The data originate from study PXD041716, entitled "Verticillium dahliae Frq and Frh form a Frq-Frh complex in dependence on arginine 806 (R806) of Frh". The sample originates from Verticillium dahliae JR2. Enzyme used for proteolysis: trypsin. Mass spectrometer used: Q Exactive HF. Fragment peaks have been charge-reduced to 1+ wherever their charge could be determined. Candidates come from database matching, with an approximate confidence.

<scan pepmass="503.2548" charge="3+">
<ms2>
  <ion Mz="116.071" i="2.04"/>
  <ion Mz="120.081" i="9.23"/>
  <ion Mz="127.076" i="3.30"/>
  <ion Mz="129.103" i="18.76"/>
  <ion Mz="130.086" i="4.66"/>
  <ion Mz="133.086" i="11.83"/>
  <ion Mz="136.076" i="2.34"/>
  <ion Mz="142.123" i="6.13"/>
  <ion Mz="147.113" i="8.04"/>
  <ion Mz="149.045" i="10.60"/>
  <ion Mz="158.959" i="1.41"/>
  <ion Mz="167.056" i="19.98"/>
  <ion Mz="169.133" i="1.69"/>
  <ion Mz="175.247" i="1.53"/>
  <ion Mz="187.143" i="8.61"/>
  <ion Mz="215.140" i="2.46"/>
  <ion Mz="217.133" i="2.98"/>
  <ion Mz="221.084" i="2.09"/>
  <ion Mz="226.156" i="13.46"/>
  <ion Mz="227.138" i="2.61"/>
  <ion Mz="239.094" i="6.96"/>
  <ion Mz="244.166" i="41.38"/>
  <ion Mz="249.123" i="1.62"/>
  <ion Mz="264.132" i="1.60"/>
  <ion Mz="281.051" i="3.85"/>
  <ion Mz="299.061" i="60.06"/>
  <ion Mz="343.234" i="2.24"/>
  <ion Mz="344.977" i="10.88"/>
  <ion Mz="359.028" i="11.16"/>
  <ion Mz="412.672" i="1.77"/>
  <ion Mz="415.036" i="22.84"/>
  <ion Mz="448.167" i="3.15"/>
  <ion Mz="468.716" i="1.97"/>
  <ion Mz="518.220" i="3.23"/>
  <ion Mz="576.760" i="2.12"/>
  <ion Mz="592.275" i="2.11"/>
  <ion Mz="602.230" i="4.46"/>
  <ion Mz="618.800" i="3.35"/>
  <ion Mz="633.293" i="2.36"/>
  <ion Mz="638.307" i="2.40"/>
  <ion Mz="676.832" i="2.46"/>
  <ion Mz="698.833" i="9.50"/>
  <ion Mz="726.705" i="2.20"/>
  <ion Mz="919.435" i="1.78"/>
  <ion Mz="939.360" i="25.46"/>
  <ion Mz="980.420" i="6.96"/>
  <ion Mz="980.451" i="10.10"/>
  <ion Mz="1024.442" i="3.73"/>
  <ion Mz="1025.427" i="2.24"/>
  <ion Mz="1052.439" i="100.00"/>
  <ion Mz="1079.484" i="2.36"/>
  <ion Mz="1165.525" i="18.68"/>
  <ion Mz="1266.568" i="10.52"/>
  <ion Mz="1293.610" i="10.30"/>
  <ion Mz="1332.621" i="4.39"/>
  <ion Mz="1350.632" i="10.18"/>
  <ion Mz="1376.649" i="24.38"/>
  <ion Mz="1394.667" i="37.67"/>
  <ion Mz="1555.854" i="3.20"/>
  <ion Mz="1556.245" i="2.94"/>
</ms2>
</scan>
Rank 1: ITFNLFYDIVPK plus a calcium ion in place of two protons (+37.947 Da), site not determined, probability 90%
Source protein: Peptidyl-prolyl cis-trans isomerase (BJF96_g9547, A0A2J8BQY5)
Location: 34-45
Organism: Verticillium dahliae
Ions assigned: 120.081 F immonium, 129.103 y1-H2O, 130.086 y1-NH3, 136.076 Y immonium, 147.113 y1, 187.143 a2, 215.140 b2, 226.156 y2-H2O, 227.138 y2-NH3, 244.166 y2, 249.123 internal TF, 343.234 y3, 638.307 y10-H2O++, 1024.442 a8, 1052.439 b8, 1165.525 b9, 1293.610 y10, 1376.649 y11-H2O, 1394.667 y11